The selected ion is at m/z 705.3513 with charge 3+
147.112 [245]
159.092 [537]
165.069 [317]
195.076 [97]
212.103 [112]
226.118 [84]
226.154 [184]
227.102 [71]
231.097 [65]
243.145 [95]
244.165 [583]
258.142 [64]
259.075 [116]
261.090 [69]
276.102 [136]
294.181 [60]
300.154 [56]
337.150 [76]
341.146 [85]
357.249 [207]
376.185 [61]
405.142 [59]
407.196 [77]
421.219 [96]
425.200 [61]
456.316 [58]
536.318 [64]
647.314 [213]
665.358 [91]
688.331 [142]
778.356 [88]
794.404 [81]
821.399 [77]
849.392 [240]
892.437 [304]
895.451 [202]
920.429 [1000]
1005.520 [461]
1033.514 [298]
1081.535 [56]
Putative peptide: YTRPEMAAIWTEENKFK
Confidence: 0.99
Elemental formula: C96H144N24O28S | Intensity explained: 64% | Protein: Adenylosuccinate lyase (purB, A0A0B6ANR6) | Protein positions: 5-21 | Organism: Priestia megaterium | Precursor neutral mass: 2113.032 Da | Order taken from the database: Y1-R3, P4-E5, N14-K15
Matched peaks:
y1: 147.112
imm. W: 159.092
int(PE): 227.102
int(TE): 231.097
int(NK): 243.145
int(EM): 261.090
y2: 294.181
b3: 421.219
b7^2: 425.200
y4: 536.318
b5: 647.314
y5: 665.358
b6: 778.356
y6: 794.404
a7: 821.399
b7: 849.392
a8: 892.437
y7: 895.451
b8: 920.429
a9: 1005.520
b9: 1033.514
y8: 1081.535

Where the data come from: The sample is from Priestia megaterium NBRC 15308 = ATCC 14581. Proteomic analysis of Priestia megaterium cells on a Q Exactive mass spectrometer. The sample: strain: NBRC 15308 (ATCC 14581). The protease here was trypsin. Spectra from Q Exactive.